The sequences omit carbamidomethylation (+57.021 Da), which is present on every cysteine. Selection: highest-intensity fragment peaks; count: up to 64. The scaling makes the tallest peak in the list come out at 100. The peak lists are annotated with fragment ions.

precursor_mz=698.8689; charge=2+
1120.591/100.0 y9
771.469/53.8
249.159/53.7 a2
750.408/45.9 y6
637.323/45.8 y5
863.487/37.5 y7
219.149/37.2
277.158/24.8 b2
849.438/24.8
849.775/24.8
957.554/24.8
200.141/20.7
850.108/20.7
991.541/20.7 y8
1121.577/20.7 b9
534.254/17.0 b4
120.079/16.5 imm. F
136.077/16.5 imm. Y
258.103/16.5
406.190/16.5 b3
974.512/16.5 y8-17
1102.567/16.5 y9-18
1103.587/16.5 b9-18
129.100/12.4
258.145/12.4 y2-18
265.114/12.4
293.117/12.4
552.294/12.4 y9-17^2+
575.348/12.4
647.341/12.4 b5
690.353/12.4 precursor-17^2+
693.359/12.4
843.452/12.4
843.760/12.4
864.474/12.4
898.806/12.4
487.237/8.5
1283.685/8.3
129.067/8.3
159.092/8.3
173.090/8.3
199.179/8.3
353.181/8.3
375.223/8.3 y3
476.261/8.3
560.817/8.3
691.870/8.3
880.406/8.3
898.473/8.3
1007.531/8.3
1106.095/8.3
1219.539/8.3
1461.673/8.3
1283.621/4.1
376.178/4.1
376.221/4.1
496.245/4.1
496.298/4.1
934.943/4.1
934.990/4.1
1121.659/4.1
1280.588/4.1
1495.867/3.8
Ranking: {"LYEQLIDFVEK": "99%"}
Modified residues: none
Calculated mass: 1395.7286 Da
Intensity explained: 51%
Backbone bonds with an ion: 7 of 10
Order taken from the database: L1-Y2, D7-F8, E10-K11

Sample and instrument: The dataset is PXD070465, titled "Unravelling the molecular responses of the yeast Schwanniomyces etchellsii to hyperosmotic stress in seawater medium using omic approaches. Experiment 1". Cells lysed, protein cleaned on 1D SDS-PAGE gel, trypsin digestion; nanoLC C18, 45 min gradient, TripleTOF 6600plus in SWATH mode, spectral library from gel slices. Recorded for this sample: organism: Schwanniomyces etchellsii; strain: CECT 11406; material: yeast cells. Peptides were generated by digestion with trypsin. These spectra were measured on TripleTOF 6600+.